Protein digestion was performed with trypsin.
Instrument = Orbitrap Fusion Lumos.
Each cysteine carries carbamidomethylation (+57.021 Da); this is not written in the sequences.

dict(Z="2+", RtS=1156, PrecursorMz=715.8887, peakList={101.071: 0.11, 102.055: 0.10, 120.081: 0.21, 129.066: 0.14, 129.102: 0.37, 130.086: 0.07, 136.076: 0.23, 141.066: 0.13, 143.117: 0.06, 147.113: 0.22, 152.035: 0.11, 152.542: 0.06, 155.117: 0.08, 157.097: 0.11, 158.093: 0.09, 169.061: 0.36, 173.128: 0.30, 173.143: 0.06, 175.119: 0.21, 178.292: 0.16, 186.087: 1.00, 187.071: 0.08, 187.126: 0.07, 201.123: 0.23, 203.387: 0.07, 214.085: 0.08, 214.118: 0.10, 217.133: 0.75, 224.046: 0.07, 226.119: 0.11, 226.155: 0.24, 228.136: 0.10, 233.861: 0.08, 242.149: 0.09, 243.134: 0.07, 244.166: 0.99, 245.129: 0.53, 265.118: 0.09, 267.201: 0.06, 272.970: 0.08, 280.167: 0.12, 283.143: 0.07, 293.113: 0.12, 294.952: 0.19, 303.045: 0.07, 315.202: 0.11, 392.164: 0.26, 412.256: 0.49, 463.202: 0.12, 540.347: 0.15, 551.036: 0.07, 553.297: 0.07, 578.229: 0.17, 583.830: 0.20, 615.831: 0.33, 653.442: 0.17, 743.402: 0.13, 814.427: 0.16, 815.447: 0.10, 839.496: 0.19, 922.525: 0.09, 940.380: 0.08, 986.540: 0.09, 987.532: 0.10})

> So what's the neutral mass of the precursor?
It comes to 1429.763 Da, via (m/z − 1.00728) × 2.

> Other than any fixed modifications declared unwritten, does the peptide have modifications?
Yes, the peptide has oxidation on M5.

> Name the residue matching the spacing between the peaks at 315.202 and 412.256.
The spacing comes out at 97.054. That corresponds to proline (P), residue mass 97.053.

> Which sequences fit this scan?
LSPFM(+15.99)ADIKPAPK
Probability: 99%

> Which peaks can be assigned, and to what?
ion	m/z
imm(F)	120.081
y1-H2O	129.102
y1-NH3	130.086
y1	147.113
a2	173.128
b2	201.123
y2-H2O	226.155
y2	244.166
b3-H2O	280.167
y3	315.202
int PFM(+15.99)	392.164
y4	412.256
int PFM(+15.99)A	463.202
y5	540.347
int PFM(+15.99)AD	578.229
y11-CH4SO 2+	583.830
y11 2+	615.831
y8	839.496
y9	986.540

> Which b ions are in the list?
b2.

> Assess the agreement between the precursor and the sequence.
m/z calculated: 715.8892. Resulting error: -0.8 ppm.

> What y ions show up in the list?
y1, y2, y3, y4, y5, y8, y9 and y11.

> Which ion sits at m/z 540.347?
m/z 540.347, ion y5, the last 5 residues (KPAPK), charge 1+.